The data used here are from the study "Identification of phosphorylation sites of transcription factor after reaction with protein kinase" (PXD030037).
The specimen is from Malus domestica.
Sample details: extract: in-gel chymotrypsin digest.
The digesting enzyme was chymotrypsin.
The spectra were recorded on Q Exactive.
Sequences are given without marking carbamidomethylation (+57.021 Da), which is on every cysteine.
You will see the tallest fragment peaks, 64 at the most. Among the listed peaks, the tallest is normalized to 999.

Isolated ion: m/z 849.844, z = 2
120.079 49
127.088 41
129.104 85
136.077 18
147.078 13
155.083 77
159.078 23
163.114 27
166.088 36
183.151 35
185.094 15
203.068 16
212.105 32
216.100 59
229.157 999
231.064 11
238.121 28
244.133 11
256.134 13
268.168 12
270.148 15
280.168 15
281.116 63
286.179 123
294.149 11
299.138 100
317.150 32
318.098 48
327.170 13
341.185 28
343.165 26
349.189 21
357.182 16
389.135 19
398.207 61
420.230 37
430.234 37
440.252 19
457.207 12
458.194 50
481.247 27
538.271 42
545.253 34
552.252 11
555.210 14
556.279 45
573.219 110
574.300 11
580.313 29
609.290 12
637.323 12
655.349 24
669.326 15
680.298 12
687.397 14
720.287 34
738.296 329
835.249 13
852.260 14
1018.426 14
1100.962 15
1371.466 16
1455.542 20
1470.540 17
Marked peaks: none made
Best match: no reliable match